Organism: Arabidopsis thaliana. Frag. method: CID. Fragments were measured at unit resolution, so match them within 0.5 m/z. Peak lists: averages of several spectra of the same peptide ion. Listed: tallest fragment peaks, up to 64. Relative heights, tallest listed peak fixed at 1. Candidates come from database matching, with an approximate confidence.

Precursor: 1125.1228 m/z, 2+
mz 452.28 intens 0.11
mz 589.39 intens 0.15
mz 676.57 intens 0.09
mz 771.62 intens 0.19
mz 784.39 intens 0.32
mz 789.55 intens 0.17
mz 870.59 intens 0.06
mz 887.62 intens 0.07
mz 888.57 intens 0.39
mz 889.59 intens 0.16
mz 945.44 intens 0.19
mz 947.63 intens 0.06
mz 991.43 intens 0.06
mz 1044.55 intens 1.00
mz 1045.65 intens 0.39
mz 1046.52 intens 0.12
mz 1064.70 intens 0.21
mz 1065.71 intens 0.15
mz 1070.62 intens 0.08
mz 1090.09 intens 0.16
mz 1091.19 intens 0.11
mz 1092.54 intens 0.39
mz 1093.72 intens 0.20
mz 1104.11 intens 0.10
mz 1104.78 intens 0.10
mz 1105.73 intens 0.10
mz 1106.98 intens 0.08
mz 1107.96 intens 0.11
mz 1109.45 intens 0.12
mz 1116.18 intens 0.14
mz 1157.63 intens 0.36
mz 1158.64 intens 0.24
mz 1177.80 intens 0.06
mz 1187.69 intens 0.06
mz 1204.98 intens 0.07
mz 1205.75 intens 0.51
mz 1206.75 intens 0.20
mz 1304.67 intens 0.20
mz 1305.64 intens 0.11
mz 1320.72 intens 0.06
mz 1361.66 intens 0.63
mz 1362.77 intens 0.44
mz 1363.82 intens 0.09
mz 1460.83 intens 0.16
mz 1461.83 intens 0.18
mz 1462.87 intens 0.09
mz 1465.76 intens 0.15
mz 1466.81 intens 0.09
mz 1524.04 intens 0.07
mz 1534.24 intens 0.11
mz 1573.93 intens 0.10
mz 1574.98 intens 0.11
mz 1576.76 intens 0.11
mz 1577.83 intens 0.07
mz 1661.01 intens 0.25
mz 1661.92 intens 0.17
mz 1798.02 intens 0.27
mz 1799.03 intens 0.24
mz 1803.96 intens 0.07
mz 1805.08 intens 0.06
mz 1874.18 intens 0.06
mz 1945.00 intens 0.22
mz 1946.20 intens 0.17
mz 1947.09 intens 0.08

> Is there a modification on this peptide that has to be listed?
Yes, namely an iTRAQ 8-plex tag on the N-terminus.

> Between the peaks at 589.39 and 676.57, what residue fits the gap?
For a gap of 87.18, the match is serine (S), with residue mass 87.03.

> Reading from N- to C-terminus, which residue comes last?
R = arginine.

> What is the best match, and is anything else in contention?
[+304.2054]-FHSLVGFLPYPQLSPSR 99%

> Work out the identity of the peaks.
784.39 = y7, 947.63 = y8, 1044.55 = y9, 1157.63 = y10, 1304.67 = y11, 1361.66 = y12, 1460.83 = y13, 1573.93 = y14, 1661.01 = y15, 1798.02 = y16, 452.28 = b1, 589.39 = b2, 676.57 = b3, 789.55 = b4, 888.57 = b5, 945.44 = b6, 1092.54 = b7, 1205.75 = b8, 1465.76 = b10, 1803.96 = b13, 771.62 = b4-H2O, 870.59 = b5-H2O, 1187.69 = b8-H2O, 1874.18 = b14-NH3, 1064.70 = a7, 1177.80 = a8, 1116.18 = p-H2O^2+, 889.59 = b5 13C, 1045.65 = y9 13C, 1093.72 = b7 13C, 1158.64 = y10 13C, 1206.75 = b8 13C, 1305.64 = y11 13C, 1362.77 = y12 13C, 1461.83 = y13 13C, 1466.81 = b10 13C, 1574.98 = y14 13C, 1661.92 = y15 13C, 1799.03 = y16 13C, 1805.08 = b13 13C

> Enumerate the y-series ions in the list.
y7, y8, y9, y10, y11, y12, y13, y14, y15 and y16.

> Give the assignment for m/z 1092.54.
At m/z 1092.54 the ion is b7, which denotes the first 7 residues (FHSLVGF), charge 1+.

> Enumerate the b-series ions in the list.
b1, b2, b3, b4, b5, b6, b7, b8, b10 and b13.